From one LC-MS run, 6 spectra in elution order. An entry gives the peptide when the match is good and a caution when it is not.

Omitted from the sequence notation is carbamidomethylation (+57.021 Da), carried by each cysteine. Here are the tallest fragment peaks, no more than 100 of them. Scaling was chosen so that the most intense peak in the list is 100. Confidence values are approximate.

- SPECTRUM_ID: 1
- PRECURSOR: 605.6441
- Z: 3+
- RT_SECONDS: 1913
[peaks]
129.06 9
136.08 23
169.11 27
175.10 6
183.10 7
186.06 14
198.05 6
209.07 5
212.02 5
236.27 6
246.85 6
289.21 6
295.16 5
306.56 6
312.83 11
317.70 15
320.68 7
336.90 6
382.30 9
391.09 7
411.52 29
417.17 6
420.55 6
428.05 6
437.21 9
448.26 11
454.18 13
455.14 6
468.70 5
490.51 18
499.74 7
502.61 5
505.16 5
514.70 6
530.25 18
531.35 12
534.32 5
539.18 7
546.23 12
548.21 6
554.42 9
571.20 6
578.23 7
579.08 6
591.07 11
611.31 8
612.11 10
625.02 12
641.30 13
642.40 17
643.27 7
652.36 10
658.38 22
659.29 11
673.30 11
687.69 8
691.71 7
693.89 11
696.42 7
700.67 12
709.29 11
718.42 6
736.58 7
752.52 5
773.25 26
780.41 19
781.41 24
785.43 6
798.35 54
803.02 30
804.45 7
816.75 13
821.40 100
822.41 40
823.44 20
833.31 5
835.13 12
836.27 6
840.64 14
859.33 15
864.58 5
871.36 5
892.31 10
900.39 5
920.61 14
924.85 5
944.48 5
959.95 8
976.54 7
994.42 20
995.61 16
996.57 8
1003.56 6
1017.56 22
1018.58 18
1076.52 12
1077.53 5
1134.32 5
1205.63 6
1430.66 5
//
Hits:
- EGQ[+0.9840]RPTQPVYQIQNR	0.80
- EGQRPTQ[+0.9840]PVYQIQNR	0.15
The peaks do not settle the modification site.
Protein: Nonsense-mediated mRNA decay factor SMG9 (SMG9, Q9H0W8) | Protein's organism: Homo sapiens
Annotated peaks, assuming the first: 136.08 imm(Y), 169.11 b2-H2O, 175.10 y1, 209.07 y3²⁺, 289.21 y2, 417.17 y3, 448.26 b8²⁺, 454.18 b4-H2O, 530.25 y4, 641.30 y5-NH3, 652.36 b6-H2O, 658.38 y5, 659.29 y5 M+1, 798.35 b7, 804.45 y6-NH3, 821.40 y6, 822.41 y6 M+1, 920.61 y7, 976.54 b9-H2O, 994.42 b9, 1017.56 y8, 1018.58 y8 M+1

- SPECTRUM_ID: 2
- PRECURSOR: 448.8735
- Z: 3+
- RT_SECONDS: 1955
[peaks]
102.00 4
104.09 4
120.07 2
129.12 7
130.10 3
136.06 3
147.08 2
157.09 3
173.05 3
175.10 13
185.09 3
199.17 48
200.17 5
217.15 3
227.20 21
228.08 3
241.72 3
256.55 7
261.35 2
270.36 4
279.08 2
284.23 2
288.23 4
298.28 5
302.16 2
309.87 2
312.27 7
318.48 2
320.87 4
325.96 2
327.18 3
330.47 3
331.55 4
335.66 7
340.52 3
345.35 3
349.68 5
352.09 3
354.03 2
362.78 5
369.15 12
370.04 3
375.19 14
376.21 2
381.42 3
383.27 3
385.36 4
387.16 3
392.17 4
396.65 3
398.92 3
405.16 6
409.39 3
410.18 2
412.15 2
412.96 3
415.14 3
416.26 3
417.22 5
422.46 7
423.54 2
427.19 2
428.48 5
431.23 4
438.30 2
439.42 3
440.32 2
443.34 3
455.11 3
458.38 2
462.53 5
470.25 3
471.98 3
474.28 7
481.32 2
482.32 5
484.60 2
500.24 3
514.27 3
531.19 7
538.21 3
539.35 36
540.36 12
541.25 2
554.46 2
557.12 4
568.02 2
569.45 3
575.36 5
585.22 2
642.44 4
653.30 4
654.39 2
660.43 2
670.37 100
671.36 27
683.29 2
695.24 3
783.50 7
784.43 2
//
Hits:
- EPGGGAATEEGVN[+0.9840]R	0.45
Annotated peaks: 175.10 y1, 199.17 a2, 227.20 b2, 284.23 b3, 575.36 y5

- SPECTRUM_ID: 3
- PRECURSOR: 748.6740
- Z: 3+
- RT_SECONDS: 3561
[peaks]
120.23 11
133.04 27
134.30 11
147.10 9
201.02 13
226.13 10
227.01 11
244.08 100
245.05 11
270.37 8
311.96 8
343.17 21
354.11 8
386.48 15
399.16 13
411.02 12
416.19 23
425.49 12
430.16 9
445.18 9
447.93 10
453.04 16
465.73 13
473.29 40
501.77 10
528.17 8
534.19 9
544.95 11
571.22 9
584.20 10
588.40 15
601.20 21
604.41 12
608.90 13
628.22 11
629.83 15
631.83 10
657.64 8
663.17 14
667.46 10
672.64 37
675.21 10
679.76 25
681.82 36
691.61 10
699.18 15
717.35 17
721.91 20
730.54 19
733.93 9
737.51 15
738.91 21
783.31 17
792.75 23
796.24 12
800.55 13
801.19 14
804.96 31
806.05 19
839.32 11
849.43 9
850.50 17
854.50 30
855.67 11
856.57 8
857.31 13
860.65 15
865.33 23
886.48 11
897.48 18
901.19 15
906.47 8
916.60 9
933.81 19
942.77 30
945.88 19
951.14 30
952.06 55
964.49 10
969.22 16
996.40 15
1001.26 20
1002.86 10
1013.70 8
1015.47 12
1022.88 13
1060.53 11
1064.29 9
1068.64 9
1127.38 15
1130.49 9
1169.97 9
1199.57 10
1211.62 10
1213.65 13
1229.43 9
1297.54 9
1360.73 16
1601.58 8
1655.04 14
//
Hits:
- DQVTAQ[+0.9840]EIFQDNHEDGPTAK	0.70
- DQVTAQEIFQDN[+0.9840]HEDGPTAK	0.20
The peaks do not settle the modification site.
Protein: X-ray repair cross-complementing protein 5 (XRCC5, P13010) | Protein's organism: Homo sapiens
Annotated peaks, assuming the first: 120.23 imm(F), 147.10 y1, 226.13 b2-H2O, 244.08 b2, 343.17 b3, 416.19 y4 or a4, 473.29 y5, 588.40 y6, 629.83 b11-H2O²⁺, 679.76 y12²⁺, 717.35 y7, 801.19 y14²⁺, 854.50 y8, 855.67 y8 M+1, 865.33 y15²⁺, 886.48 b8 or b15²⁺, 901.19 y16²⁺, 1001.26 y18²⁺, 1015.47 b9-H2O, 1211.62 y11

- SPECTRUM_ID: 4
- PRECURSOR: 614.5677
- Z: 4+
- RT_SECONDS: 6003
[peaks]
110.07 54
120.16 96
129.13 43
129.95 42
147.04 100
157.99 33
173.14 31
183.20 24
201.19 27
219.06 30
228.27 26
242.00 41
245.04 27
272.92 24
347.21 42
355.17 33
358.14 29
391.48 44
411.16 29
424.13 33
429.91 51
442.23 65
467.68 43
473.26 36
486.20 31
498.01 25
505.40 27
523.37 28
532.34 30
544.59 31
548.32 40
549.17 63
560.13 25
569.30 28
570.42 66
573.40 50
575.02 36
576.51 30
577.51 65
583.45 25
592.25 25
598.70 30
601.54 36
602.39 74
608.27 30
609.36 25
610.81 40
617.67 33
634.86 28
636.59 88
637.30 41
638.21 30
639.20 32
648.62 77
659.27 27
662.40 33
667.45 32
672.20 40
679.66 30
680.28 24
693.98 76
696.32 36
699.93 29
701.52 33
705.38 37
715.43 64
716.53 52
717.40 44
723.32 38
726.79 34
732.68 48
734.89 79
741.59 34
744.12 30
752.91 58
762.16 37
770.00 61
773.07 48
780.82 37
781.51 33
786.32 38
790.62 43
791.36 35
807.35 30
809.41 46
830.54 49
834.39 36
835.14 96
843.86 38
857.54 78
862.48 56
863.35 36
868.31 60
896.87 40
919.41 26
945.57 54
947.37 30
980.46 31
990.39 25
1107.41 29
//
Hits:
- TVLQQNPIPM[+15.9949]MDRNKADELPK via the M+1 peak	0.45
- EGWGGGGTRSVTFSRGFGDLAVLK via the M+1 peak	0.15
Another sequence also explains some of the peaks.
Annotated peaks, assuming the first: 147.04 y1, 173.14 a2, 183.20 b2-H2O, 201.19 b2, 442.23 b4, 486.20 y4, 659.27 y11²⁺, 672.20 y6, 732.68 y12²⁺, 780.82 y13²⁺

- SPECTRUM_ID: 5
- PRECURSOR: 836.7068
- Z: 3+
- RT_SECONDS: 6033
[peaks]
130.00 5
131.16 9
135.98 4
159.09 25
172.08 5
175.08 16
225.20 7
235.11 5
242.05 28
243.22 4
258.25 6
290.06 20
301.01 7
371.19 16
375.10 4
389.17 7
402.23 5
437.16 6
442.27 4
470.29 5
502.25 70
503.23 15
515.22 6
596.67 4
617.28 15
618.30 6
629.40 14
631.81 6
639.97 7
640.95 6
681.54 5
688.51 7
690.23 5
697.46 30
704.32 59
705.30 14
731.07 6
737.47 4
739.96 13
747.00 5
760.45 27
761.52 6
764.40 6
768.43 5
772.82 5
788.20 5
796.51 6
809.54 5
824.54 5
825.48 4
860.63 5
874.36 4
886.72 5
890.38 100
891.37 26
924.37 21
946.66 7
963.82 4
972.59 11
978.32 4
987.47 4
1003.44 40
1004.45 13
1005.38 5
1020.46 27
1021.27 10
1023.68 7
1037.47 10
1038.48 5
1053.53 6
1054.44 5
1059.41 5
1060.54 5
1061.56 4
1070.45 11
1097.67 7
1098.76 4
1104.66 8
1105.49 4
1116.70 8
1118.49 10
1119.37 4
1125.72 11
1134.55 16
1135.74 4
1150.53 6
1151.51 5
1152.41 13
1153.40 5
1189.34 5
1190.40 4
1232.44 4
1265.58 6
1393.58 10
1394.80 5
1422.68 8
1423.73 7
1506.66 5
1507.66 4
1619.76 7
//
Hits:
- NGETYN[+0.9840]GHLVSCDNWMNINLR	0.90
Matched intensity: 15% | Protein: U6 snRNA-associated Sm-like protein LSm4 (LSM4, Q9Y4Z0) | Protein's organism: Homo sapiens
Annotated peaks: 135.98 imm(Y), 159.09 imm(W), 172.08 b2, 175.08 y1, 301.01 b3, 515.22 y4, 629.40 y5, 737.47 b7, 760.45 y6, 874.36 b8, 886.72 y14²⁺, 946.66 y7, 972.59 y16²⁺, 987.47 b9, 1104.66 y18²⁺, 1422.68 y11, 1423.73 y11 M+1

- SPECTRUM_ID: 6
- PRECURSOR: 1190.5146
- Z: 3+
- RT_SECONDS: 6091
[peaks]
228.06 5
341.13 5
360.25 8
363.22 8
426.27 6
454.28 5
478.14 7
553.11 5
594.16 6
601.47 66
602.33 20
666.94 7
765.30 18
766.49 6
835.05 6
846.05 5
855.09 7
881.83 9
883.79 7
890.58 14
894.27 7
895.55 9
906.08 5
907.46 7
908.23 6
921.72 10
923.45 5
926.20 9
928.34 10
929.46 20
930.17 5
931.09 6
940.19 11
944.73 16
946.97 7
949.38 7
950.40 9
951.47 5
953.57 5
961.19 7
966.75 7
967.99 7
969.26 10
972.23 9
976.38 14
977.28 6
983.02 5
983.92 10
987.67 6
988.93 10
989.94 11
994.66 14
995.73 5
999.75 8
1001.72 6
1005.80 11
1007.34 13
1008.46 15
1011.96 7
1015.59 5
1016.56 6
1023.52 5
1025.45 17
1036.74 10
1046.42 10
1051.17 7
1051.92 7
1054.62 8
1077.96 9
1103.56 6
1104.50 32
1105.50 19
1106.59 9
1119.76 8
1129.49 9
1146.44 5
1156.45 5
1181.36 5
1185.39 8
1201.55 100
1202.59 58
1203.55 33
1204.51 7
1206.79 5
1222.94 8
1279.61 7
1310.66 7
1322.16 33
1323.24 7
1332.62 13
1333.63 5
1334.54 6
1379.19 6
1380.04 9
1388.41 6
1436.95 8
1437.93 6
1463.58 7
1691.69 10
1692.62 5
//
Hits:
- LGLGIDEDDPTADDTSAAVTEEMPPLEGDDDTSR plus a sodium ion in place of a proton (+21.982 Da), site not determined	0.90
Protein: Heat shock protein HSP 90-alpha (HSP90AA1, P07900) | Protein's organism: Homo sapiens
Annotated peaks: 341.13 b4, 363.22 y3, 426.27 a5, 454.28 b5, 478.14 y4, 601.47 y11²⁺, 765.30 y7, 766.49 y7 M+1, 881.83 b18-H2O²⁺ or b18-NH3²⁺, 890.58 b18²⁺, 894.27 y8, 928.34 b9, 940.19 b19²⁺, 1007.34 y9, 1008.46 b10-NH3, 1025.45 b10, 1046.42 b21-H2O²⁺ or b21-NH3²⁺, 1104.50 y10, 1105.50 y10 M+1, 1185.39 b23²⁺, 1201.55 y11, 1202.59 y11 M+1, 1332.62 y12, 1333.63 y12 M+1, 1334.54 b13, 1379.19 y26²⁺, 1691.69 y15, 1692.62 y15 M+1

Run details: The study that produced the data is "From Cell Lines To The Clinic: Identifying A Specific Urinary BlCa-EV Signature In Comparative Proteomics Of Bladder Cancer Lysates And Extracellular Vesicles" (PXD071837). Organism of origin: Homo sapiens. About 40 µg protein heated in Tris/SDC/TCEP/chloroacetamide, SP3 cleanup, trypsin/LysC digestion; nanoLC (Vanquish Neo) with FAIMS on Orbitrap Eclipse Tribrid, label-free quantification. The digest was prepared with trypsin. Tandem mass spectra were obtained on Orbitrap Eclipse by means of HCD fragmentation. Fragment tolerance: 0.5 m/z.